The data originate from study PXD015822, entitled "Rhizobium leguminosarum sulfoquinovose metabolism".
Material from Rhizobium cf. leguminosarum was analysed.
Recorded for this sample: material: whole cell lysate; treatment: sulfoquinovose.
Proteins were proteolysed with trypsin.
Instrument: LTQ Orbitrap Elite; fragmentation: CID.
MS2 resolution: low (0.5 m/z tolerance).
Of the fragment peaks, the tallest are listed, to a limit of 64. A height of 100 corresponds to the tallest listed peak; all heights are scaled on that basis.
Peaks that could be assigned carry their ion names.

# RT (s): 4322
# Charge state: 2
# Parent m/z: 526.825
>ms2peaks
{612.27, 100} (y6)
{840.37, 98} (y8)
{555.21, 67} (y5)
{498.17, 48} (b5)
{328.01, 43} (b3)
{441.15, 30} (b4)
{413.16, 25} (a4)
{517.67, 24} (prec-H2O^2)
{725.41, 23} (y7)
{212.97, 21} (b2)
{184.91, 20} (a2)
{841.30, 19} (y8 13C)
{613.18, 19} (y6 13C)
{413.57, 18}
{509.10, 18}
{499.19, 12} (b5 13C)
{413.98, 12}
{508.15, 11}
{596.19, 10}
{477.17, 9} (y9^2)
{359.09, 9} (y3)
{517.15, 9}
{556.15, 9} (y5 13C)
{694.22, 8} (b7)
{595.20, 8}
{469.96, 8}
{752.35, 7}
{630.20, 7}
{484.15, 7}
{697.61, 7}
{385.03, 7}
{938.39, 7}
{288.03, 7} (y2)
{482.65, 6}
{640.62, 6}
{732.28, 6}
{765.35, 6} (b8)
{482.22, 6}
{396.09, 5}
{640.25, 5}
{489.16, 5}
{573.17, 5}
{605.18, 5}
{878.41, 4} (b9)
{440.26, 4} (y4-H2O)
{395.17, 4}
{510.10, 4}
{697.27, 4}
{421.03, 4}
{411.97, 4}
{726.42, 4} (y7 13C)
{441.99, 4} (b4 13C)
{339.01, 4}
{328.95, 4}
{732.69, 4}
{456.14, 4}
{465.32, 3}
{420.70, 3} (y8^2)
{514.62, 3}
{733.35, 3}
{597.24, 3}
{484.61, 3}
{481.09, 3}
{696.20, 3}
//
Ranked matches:
* VLDLGPVAIR [50%]
* VLDIGPVAIR [50%]
Neutral mass: 1051.635 Da